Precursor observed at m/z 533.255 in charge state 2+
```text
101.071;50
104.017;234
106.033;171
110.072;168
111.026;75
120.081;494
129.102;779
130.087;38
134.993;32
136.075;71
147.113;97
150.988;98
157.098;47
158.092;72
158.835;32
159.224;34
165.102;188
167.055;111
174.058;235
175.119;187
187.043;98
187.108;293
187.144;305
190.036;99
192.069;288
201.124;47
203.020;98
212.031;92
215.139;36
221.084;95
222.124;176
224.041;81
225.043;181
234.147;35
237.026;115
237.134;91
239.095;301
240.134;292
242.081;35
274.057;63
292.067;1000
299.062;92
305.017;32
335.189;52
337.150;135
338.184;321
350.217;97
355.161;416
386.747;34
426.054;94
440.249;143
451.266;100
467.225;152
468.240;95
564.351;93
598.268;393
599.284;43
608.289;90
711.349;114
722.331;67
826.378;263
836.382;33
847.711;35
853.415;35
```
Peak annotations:
ion	m/z
y1+ +R	175.119
y2+ +Y	338.184
y3+ +E	467.225
y4+ +M	598.268
y5+ +I	711.349
y6+ +D	826.378
b2+ +(-17.03)-QK	240.134
b3+ +D	355.161
b4+ +I	468.240
b5+ +M	599.284
y1-NH3+	158.092
b2-H2O+	222.124
b3-H2O+	337.150
a4+	440.249
immonium Q	101.071
immonium Y	136.075
Best candidate: (-17.03)-QKDIMEYR
Chance of being right: 0.99
Next best: none
Modified residues: cyclisation to pyroglutamate on the N-terminus
Calculated monoisotopic mass: 1064.4961 Da
Explained intensity: 29%
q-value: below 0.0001
Protein match: Succinate--CoA ligase [ADP-forming] subunit beta (sucC, P80886)
Position in protein: 226-233
Precursor neutral mass: 1064.495 Da

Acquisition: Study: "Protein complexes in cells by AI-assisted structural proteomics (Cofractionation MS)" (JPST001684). The biological material was derived from Bacillus subtilis subsp. subtilis str. 168. The sample: strain: 168. Peptides were produced with trypsin as the protease. Mass spectrometer used: Q Exactive.